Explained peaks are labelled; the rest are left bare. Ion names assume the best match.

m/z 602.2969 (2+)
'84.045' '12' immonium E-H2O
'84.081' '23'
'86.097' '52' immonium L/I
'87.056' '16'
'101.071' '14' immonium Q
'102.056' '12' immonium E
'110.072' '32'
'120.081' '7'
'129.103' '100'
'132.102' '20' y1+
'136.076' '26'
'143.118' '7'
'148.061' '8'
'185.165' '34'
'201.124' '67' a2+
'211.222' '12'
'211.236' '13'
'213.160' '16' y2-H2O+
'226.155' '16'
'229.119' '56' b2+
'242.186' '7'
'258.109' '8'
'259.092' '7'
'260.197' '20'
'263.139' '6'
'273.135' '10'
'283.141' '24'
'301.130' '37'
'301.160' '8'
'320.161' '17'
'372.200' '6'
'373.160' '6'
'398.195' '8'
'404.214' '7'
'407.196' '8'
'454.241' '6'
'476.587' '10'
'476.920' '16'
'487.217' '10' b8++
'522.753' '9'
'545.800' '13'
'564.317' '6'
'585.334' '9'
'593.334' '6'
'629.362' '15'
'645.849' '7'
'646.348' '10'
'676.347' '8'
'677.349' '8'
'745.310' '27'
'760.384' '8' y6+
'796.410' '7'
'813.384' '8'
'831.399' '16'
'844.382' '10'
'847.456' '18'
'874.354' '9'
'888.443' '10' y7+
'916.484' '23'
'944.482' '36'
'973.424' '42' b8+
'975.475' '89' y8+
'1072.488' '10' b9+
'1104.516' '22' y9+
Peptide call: VESQEREDVL
Certainty: 99%
Mods: none
Elemental formula: C49H82N14O21
Monoisotopic mass: 1202.5779 Da
Mass error: +1.1 ppm
Matched intensity: 37%
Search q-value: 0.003
Measured neutral mass: 1202.579 Da
Residues whose order the peaks leave open: E5-D8

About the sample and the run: The sample originates from Homo sapiens. The sample: strain: HAP1; material: cultured cells; extract: HLA class I immunopeptides (W6/32 immunoprecipitation). Measurement was carried out with no protease digestion. How were the spectra acquired? On Q Exactive HF, using HCD.